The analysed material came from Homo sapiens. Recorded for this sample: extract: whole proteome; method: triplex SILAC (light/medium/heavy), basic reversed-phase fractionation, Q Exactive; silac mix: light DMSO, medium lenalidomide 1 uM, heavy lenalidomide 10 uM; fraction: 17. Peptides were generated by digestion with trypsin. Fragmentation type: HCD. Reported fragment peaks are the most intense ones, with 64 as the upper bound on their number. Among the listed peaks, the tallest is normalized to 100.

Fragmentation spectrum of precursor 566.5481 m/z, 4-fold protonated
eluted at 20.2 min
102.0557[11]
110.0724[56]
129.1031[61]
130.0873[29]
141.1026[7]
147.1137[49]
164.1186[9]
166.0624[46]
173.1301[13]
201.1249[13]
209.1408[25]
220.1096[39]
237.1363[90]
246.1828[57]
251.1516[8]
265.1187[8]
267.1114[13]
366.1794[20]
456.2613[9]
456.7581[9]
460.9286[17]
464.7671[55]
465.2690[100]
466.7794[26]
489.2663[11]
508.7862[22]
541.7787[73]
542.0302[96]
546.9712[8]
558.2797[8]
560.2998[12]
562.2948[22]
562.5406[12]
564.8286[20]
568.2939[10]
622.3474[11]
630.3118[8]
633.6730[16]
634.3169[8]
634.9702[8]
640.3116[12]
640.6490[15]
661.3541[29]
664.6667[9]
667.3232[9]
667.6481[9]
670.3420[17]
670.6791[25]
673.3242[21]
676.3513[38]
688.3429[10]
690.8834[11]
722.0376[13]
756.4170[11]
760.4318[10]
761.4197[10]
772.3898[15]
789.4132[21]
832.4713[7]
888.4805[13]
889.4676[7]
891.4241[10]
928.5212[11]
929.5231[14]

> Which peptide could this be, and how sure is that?
#1 VHEMEKEHLNKVQTANEVK: 99%

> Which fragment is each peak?
102.0557 imm E, 110.0724 imm H, 129.1031 y1-H2O, 130.0873 y1-NH3, 147.1137 y1, 209.1408 a2, 237.1363 b2, 246.1828 y2, 251.1516 internal HL, 267.1114 internal HE, 366.1794 b3, 460.9286 y12^3, 489.2663 y4, 508.7862 y9^2, 541.7787 y18^4, 542.0302 y18^4 13C, 558.2797 b9-H2O^2, 560.2998 y5, 562.2948 prec-NH3^4, 562.5406 prec-NH3^4 13C, 622.3474 y11^2, 630.3118 b16^3, 661.3541 y6, 673.3242 b17^3, 676.3513 y17^3, 688.3429 b11^2, 690.8834 y12^2, 722.0376 y18^3, 772.3898 y7-NH3, 789.4132 y7, 888.4805 y8